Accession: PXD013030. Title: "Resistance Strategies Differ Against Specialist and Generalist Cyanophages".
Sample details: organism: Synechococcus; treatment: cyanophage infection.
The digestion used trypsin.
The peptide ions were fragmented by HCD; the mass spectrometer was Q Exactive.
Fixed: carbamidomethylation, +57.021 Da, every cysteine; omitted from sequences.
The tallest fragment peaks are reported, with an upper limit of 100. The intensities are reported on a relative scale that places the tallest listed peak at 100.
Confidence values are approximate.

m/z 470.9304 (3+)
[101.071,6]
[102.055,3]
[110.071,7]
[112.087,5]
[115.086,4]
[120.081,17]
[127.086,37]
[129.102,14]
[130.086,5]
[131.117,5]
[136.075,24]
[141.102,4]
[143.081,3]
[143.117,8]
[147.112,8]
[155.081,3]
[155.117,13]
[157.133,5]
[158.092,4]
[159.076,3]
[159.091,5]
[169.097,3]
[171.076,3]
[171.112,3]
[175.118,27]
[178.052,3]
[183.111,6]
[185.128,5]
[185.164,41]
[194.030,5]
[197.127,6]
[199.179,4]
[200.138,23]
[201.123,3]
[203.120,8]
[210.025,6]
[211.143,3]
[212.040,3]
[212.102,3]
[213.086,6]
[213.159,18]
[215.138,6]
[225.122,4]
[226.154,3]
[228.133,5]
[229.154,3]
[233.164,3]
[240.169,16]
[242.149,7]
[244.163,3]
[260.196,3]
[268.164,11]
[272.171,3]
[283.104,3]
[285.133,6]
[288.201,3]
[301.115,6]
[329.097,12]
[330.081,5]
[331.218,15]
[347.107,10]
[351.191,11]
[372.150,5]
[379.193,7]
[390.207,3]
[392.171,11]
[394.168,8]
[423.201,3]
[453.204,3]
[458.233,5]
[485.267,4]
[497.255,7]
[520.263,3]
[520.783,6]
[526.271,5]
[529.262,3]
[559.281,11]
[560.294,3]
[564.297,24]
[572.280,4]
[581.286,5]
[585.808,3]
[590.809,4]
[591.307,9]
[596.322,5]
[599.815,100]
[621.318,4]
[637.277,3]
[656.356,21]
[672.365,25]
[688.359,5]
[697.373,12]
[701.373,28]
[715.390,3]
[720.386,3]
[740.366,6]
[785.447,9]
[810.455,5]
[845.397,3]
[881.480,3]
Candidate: VLASAANLQPDRR (99%)
Molecular formula: C59H103N21O19
Monoisotopic mass: 1409.7739 Da
Precursor neutral mass: 1409.769 Da
Residues the ladder does not order: A6-D11
Peak identities:
599.82	y11^2+
185.16	a2
175.12	y1
564.30	y10^2+
656.36	y12^2+
213.16	b2
331.22	y2
591.31	y11-NH3^2+
101.07	imm(Q)
520.78	y9^2+
526.27	y4-NH3
112.09	imm(R-NH3)
158.09	y1-NH3
485.27	y8^2+
590.81	y11-H2O^2+